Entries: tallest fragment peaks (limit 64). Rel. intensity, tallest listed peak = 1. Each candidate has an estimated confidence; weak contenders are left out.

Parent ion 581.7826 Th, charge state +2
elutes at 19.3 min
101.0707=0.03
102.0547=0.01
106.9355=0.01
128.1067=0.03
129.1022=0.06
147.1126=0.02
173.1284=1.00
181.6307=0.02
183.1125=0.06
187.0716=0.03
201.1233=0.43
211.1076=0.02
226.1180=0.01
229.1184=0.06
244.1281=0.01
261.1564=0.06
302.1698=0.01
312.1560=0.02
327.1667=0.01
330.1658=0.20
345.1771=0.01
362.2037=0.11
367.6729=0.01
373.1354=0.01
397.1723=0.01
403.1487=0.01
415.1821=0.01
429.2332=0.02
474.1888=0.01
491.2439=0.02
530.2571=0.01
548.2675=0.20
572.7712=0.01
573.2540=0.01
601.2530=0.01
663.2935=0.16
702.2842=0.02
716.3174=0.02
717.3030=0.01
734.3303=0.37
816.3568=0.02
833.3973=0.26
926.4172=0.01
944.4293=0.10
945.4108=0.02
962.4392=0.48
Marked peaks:
y1 +K: 147.1126
y2 +N: 261.1564
y3 +T: 362.2037
y4 +E: 491.2439
y5 +G: 548.2675
y6 +D: 663.2935
y7 +A: 734.3303
y7^2: 367.6729
y8 +V: 833.3973
y9 +E: 962.4392
b2 +TV: 201.1233
b3 +E: 330.1658
b4 +V: 429.2332
y1-H2O: 129.1022
y2-NH3: 244.1281
y3-NH3: 345.1771
y5-H2O: 530.2571
y7-H2O: 716.3174
y7-NH3: 717.3030
y9-H2O: 944.4293
y9-NH3: 945.4108
b2-H2O: 183.1125
b3-H2O: 312.1560
a2: 173.1284
a3: 302.1698
prec-H2O^2: 572.7712
AD internal: 187.0716
VE-H2O internal: 211.1076
VE internal: 229.1184
ADGE internal: 373.1354
DGET internal: 403.1487
EVAD internal: 415.1821
imm. E: 102.0547
Leading candidate: TVEVADGETNK (confidence 0.99)
Mods: none
Theoretical neutral mass: 1161.5513 Da
Intensity explained: 95%
Backbone bonds with an ion: 9 of 10
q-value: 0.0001

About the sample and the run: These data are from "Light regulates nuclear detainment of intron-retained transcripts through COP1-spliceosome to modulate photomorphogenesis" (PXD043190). Source species: Arabidopsis thaliana. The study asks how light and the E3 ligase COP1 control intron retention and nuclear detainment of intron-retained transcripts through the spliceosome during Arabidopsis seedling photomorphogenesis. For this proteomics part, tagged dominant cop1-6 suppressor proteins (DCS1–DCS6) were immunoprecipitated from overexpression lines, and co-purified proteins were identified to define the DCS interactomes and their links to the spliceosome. The sample: genotype: DCS1 overexpression (YFP tag); treatment: immunoprecipitation bait DCS1 (YFP tag). Proteins were cut into peptides with trypsin. Which instrument and fragmentation? Orbitrap Fusion and HCD.